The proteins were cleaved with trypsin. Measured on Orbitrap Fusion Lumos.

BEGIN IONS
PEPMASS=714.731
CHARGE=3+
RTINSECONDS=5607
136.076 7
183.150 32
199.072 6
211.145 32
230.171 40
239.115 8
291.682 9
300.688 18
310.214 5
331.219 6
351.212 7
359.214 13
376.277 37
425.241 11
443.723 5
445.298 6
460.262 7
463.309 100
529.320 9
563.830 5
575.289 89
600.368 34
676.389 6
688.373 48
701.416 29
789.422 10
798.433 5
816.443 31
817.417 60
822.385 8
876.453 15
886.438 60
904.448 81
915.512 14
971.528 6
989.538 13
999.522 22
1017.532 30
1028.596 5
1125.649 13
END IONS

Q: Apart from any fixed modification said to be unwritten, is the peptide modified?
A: Yes, it is modified: a TMT 6/10/11-plex tag on the N-terminus, deamidation on N3 and a TMT 6/10/11-plex tag on K15.

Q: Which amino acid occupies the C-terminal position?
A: K, that is, lysine.

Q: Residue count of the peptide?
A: Residues: 15.

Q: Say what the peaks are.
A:
376.277	y1
463.309	y2
600.368	y3
300.688	y3++
701.416	y4
351.212	y4++
816.443	y5
915.512	y6
1028.596	y7
1125.649	y8
359.214	b1
460.262	b2
575.289	b3
688.373	b4
817.417	b5
904.448	b6
1017.532	b7
445.298	y2-H2O
291.682	y3-H2O++
798.433	y5-H2O
886.438	b6-H2O
999.522	b7-H2O
331.219	a1
789.422	a5
876.453	a6
989.538	a7
183.150	int. LP-CO
211.145	int. LP
239.115	int. TH
310.214	int. PLV
425.241	int. PLVD
230.171	whole tag

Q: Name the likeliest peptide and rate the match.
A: [+229.1629]-ETN[+0.9840]LESLPLVDTHSK[+229.1629] [high]

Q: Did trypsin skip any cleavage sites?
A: Zero missed sites.

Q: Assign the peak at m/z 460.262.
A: m/z 460.262 is b2: the first 2 residues (ET), charge 1+.